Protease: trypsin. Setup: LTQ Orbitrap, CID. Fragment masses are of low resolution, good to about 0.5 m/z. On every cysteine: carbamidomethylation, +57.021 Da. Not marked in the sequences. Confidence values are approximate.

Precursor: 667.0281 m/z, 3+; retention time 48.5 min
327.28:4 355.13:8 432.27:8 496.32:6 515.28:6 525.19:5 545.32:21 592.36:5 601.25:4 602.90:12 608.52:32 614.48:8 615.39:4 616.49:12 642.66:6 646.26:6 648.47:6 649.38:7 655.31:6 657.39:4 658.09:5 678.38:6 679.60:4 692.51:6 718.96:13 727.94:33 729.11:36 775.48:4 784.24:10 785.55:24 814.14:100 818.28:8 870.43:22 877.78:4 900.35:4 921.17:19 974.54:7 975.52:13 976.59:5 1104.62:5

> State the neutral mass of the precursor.
The value is 1998.062 Da, the product of (m/z − 1.00728) and 3.

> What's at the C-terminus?
Arginine [R].

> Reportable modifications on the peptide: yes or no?
No, none to report.

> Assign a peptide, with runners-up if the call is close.
SATIGIVQYVDHVALDAAR, 0.99

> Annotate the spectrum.
432.27,y4
545.32,y5
608.52,y17-H2O³⁺
614.48,a7 or y17³⁺
616.49,y6
642.66,b7
692.51,b13²⁺
718.96,b14-H2O²⁺
727.94,b14²⁺
729.11,y13²⁺
775.48,b15-H2O²⁺
784.24,b15²⁺
785.55,y14²⁺
814.14,y15²⁺
870.43,y16²⁺
877.78,b17²⁺
921.17,y17²⁺

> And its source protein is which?
ABC transporter substrate-binding protein (FXB42_13520, A0A5D0WK49, Acetobacterium wieringae), residues 37 to 55; it is shared, with other genes numbering 2.

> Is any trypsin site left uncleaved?
Missed sites: 0.

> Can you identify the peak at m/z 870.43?
The ion at m/z 870.43 is y16²⁺, corresponding to the last 16 residues (IGIVQYVDHVALDAAR), charge 2+.

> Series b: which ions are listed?
b7, b13, b14, b15 and b17.